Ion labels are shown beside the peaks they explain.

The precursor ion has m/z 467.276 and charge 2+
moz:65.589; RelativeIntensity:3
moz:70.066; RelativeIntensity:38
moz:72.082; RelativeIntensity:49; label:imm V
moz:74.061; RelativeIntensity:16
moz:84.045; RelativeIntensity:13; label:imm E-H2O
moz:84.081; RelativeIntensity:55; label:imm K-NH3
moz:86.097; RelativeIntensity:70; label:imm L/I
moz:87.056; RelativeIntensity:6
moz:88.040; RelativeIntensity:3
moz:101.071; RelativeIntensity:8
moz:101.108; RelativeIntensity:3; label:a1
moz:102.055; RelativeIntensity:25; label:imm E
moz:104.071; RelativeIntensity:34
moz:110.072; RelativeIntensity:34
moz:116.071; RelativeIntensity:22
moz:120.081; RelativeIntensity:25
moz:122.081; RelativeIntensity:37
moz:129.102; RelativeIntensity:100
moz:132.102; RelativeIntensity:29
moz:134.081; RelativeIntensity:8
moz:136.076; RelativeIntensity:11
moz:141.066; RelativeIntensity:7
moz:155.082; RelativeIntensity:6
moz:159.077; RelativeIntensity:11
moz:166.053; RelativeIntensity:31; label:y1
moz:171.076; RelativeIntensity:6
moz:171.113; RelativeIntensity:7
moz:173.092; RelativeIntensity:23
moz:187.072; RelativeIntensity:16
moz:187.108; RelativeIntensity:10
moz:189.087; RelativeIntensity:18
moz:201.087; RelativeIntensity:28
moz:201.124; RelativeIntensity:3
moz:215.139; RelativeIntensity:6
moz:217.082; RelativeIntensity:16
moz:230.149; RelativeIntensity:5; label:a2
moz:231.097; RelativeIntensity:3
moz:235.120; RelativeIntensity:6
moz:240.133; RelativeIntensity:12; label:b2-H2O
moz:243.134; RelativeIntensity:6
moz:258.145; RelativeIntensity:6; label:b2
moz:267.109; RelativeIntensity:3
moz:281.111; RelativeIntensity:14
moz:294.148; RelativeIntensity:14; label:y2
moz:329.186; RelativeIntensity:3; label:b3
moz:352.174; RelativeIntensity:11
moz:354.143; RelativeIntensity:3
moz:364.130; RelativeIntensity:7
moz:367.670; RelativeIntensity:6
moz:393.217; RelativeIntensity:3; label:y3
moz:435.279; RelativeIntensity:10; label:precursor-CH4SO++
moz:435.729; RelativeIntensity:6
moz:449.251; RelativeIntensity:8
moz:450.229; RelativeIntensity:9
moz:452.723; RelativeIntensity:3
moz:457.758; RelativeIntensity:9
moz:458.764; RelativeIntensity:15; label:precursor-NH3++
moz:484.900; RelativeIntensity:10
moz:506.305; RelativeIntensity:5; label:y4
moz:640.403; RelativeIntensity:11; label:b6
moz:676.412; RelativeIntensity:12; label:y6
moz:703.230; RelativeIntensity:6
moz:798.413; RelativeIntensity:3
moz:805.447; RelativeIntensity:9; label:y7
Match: KEAVLVKM[Oxidation]
ID confidence: 99%
Modifications: oxidation on M8 | Chemical formula: C41H76N10O12S | Calculated mass: 932.5365 Da | Backbone bonds with an ion: 7 of 7 | Protein match: Glucocorticoid modulatory element-binding protein 2 (GMEB2, Q9UKD1) | Protein positions: 72-79

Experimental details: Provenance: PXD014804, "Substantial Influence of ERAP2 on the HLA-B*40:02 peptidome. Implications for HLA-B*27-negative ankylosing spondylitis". Sampled organism(s): Homo sapiens. Experimental condition: strain: HMy2.C1R transfected with HLA-B*40:02; material: B lymphoblastoid cells; extract: HLA class I-bound peptides (W6/32 immunoaffinity, acid elution). The samples were not digested with a protease. Fragment spectra were generated by HCD and measured on Q Exactive.